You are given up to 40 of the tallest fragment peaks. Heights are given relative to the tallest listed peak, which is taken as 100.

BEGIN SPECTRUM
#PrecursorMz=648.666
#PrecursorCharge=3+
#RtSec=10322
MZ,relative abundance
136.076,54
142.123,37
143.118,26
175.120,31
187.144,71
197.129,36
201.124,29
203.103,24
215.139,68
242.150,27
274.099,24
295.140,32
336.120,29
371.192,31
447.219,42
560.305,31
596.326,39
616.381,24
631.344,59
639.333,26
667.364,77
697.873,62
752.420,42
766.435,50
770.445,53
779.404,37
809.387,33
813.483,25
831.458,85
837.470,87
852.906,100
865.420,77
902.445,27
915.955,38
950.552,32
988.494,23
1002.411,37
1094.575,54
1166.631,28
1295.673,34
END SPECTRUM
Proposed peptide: LTGDYVEDTIAVAH[Carbamidomethyl]NLR
ID confidence: 0.70
Could also be: something unlisted 0.30
Precursor neutral mass: 1942.976 Da
Identified fragments: 136.08 = immonium Y, 175.12 = y1, 187.14 = a2, 197.13 = b2-H2O, 215.14 = b2, 242.15 = int. AVA, 336.12 = int. GDY, 596.33 = y4, 639.33 = y11-H2O++, 667.36 = y5, 697.87 = y12++, 766.44 = y6, 779.40 = y13++, 837.47 = y7, 865.42 = y15++, 915.96 = y16++, 950.55 = y8, 1166.63 = y10, 1295.67 = y11

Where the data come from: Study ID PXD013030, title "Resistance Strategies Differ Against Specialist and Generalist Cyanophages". Conditions of this sample: organism: Synechococcus; treatment: cyanophage infection. Peptides were produced with trypsin as the protease. Data were collected with HCD fragmentation on Q Exactive.